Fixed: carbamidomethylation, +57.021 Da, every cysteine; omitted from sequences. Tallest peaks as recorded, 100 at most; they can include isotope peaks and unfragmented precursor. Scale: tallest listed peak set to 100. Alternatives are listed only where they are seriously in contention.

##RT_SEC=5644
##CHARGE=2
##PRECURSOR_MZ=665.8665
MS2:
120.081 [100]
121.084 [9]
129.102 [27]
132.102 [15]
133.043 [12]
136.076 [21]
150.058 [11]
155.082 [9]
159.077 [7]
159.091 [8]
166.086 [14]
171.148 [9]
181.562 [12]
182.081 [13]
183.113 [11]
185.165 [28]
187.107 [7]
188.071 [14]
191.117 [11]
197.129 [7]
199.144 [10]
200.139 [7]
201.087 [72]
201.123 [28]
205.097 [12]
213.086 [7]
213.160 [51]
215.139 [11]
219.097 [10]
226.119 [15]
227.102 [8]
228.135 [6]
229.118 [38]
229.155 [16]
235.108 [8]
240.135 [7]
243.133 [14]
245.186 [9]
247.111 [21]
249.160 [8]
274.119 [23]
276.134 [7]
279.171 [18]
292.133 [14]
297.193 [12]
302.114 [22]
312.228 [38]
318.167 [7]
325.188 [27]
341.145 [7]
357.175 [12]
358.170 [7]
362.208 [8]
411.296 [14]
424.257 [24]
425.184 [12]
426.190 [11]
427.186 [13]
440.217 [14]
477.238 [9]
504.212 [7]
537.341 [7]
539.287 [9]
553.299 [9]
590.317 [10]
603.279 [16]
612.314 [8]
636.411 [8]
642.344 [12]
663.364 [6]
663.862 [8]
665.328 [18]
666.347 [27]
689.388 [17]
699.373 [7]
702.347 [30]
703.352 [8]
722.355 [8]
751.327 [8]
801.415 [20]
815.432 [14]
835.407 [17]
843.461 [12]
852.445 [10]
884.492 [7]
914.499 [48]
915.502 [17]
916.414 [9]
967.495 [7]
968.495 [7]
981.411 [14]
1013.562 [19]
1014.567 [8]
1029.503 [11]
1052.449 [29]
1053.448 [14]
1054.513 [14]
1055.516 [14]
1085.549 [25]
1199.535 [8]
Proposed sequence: VLVVYDPGAVVEA, almost certain, 99%
Modified residues: none; Error: +0.3 ppm; Intensity explained: 31%; Protein match: Cell adhesion molecule 4 (CADM4, Q8NFZ8); Species: Homo sapiens; Residues whose order the peaks leave open: V1-L2, Y5-D6, P7-G8, E12-A13
Peak labels:
136.076: immonium Y
185.165: a(2)
201.087: y(2)-18
213.160: b(2)
219.097: y(2)
226.119: int(PGA)
228.135: int(GAV)
312.228: b(3)
318.167: y(3)
325.188: int(PGAV)
341.145: int(DPGA)
362.208: int(VVY)
411.296: b(4)
424.257: int(PGAVV)
477.238: int(VVYD)
553.299: int(PGAVVE)
642.344: y(7)
689.388: b(6)
843.461: b(8)
914.499: b(9)
915.502: b(9) 13C
1013.562: b(10)
1014.567: b(10) 13C

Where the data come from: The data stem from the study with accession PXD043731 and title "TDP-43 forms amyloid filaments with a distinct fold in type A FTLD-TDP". The sample comes from Homo sapiens. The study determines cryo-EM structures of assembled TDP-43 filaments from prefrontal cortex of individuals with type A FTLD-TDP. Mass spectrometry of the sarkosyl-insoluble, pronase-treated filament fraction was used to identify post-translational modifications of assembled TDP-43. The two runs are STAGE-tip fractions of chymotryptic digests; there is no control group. Enzyme: chymotrypsin. Acquisition: HCD on Orbitrap Eclipse.